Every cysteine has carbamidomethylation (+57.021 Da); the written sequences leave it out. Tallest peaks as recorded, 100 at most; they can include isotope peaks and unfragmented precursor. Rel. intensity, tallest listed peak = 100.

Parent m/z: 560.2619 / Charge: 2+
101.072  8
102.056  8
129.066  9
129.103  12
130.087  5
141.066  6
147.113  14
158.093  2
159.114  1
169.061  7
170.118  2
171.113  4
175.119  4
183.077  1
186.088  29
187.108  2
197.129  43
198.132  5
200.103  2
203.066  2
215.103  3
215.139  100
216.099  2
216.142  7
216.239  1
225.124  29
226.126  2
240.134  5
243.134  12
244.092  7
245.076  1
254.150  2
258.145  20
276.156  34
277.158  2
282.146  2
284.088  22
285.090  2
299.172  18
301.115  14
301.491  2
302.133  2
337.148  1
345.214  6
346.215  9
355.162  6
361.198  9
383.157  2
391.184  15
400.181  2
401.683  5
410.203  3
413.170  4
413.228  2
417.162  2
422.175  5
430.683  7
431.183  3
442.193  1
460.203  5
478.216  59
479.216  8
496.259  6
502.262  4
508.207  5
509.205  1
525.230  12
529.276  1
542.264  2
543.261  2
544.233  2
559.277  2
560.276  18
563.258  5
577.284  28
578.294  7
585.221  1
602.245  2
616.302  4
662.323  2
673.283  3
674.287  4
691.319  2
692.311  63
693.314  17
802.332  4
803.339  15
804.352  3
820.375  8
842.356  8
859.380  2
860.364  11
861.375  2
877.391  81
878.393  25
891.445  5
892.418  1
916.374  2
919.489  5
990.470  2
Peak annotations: 101.072 -> imm(Q) | 102.056 -> a1 | 129.103 -> y1-H2O | 130.087 -> y1-NH3 | 147.113 -> y1 | 158.093 -> GQ-CO internal | 159.114 -> VS-CO internal | 171.113 -> LG internal | 186.088 -> GQ internal | 187.108 -> VS internal | 203.066 -> SD internal | 215.103 -> DV internal | 215.139 -> a2 | 216.099 -> QD-CO internal | 216.142 -> a2 M+1 | 225.124 -> b2-H2O | 226.126 -> b2-H2O M+1 | 243.134 -> b2 | 244.092 -> QD internal | 245.076 -> DE internal | 258.145 -> y2-H2O | 276.156 -> y2 | 277.158 -> y2 M+1 | 282.146 -> b3-H2O | 299.172 -> LGQ internal | 301.115 -> GQD internal | 302.133 -> DVS internal | 391.184 -> y3 | 400.181 -> GQDV internal | 401.683 -> y7-H2O^2 | 410.203 -> b4-H2O | 417.162 -> DVSD internal | 430.683 -> y8-NH3^2 | 431.183 -> y8-NH3^2 M+1 | 460.203 -> y4-H2O | 478.216 -> y4 | 479.216 -> y4 M+1 | 525.230 -> b5-H2O | 577.284 -> y5 | 692.311 -> y6 | 693.314 -> y6 M+1 | 803.339 -> y7-NH3 | 820.375 -> y7 | 859.380 -> y8-H2O | 860.364 -> y8-NH3 | 877.391 -> y8 | 878.393 -> y8 M+1 | 990.470 -> y9
Assignment: ELGQDVSDEK [99%]
PTMs: none; Matched intensity: 73%; Bond coverage: 9 of 9; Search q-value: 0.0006; Protein: Citrate synthase (CS, A0A8V1A0Y3); Protein's organism: Gallus gallus; Measured neutral mass: 1118.509 Da

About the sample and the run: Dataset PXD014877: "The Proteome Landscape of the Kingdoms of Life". Sample conditions: organism: Gallus gallus; fraction: high-pH fraction 7. Proteolytic enzyme: trypsin. Instrument = Q Exactive; fragmentation = HCD.